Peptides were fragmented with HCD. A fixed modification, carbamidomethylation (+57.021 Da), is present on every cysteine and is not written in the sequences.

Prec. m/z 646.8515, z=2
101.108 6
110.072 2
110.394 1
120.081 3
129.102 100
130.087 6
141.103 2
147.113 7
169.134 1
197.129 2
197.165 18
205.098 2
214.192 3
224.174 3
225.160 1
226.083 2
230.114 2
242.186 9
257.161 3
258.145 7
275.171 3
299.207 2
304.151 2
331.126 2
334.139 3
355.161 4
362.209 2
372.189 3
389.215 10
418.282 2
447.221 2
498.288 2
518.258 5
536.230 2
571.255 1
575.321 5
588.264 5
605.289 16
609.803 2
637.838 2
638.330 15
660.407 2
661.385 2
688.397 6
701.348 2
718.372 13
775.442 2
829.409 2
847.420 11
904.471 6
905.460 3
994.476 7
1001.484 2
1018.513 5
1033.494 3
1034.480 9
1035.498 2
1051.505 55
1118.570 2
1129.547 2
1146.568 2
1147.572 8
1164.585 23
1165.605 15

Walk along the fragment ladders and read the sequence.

The precursor at m/z 646.8515, charge 2+, has a neutral mass of 1291.688 Da.

Take water plus a proton (19.018) as the start and read the y series from the C-terminus:
y1 147.113: +128.095 = K
y2 275.171: +128.058 = Q
y3 389.215: +114.044 = N
y4 518.258: +129.043 = E
y5 605.289: +87.031 = S
y6 718.372: +113.083 = L/I
y7 847.420: +129.048 = E
y8 994.476: +147.056 = F
y9 1051.505: +57.029 = G
y10 1164.585: +113.080 = L/I
From the last y ion up to MH+: 128.11 = K

Stepping through the b ions from the N-terminus, beginning from a proton (1.007):
b2 242.186: +241.179 = a gap that fits K + L/I (order open)
b3 299.207: +57.021 = G
b5 575.321: +276.114 = a gap that fits E + F (order open)
b6 688.397: +113.076 = L/I
b7 775.442: +87.045 = S
b8 904.471: +129.029 = E
b9 1018.513: +114.042 = N
b10 1146.568: +128.055 = Q
The whole peptide (MH+ - H2O) lies 128.12 above the last b ion, matching K

This spectrum was matched to KIGFEISENQK, which has a computed mass of 1291.677 Da. Note that the steps do not separate L from I.

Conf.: 0.99
Peaks accounted for: y1-H2O (129.102), y9 (1051.505), y10 (1164.585), y5 (605.289), precursor-NH3^2+ (638.330), y6 (718.372), y7 (847.420), y3 (389.215), y9-NH3 (1034.480), b2 (242.186), y10-NH3 (1147.572), y2-NH3 (258.145), y1 (147.113), y8 (994.476), b6 (688.397), y1-NH3 (130.087), a1 (101.108), b8 (904.471), b9 (1018.513), y5-NH3 (588.264), y4 (518.258), b5 (575.321), b2-H2O (224.174), immonium F (120.081), y2 (275.171), GFE internal (334.139), y3-NH3 (372.189), y9-H2O (1033.494), a2 (214.192), y2-H2O (257.161), y6-NH3 (701.348), precursor-H2O^2+ (637.838), a6 (660.407), b10 (1146.568), b7 (775.442), b3 (299.207), GF internal (205.098), b10-NH3 (1129.547), IGFE internal (447.221), b9-NH3 (1001.484), y7-H2O (829.409), SEN internal (331.126), b2-NH3 (225.160)